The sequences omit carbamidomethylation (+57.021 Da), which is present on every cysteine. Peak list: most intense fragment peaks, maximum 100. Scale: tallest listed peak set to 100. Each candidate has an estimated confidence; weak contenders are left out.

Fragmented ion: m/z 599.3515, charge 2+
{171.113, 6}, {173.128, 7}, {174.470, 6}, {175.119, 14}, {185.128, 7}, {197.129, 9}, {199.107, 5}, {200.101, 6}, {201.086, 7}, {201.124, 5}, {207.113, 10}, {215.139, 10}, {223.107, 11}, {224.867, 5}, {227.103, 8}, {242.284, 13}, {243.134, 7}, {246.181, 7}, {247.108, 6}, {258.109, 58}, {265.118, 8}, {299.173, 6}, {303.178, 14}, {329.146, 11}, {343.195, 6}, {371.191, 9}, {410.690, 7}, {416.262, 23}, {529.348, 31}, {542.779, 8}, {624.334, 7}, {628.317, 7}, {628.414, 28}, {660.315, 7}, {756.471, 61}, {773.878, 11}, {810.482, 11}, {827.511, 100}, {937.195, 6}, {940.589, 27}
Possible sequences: {"GAEIAQVLIQR": 0.99}
Modified residues: none | Chemical formula: C52H92N16O16 | Calculated mass: 1196.6877 Da | Error: +0.6 ppm | Share of listed intensity explained: 70% | Cleavages seen: 8 of 10 | Source protein: Flagellin (flaA, O67803) | Protein's organism: Aquifex aeolicus | Precursor neutral mass: 1196.688 Da | Residues the ladder does not order: G1-E3
Explained peaks:
827.51  y7
756.47  y6
258.11  b3
529.35  y4
628.41  y5
940.59  y8
416.26  y3
175.12  y1
303.18  y2
810.48  y7-NH3
215.14  internal-EI-CO
371.19  b4
185.13  internal-IA
201.09  internal-AE
243.13  internal-EI
343.20  a4
299.17  internal-AQV

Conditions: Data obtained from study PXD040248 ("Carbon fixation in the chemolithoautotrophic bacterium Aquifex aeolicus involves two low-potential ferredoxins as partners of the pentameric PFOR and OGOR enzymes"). The sample under study is from Aquifex aeolicus. Sample conditions: strain: VF5; material: cells; medium: SME mineral medium with H2/CO2 and thiosulfate; time: late exponential phase; extract: soluble fraction. Enzymatic digestion was performed using trypsin. The mass spectrometer used was Q Exactive, with HCD as the fragmentation method.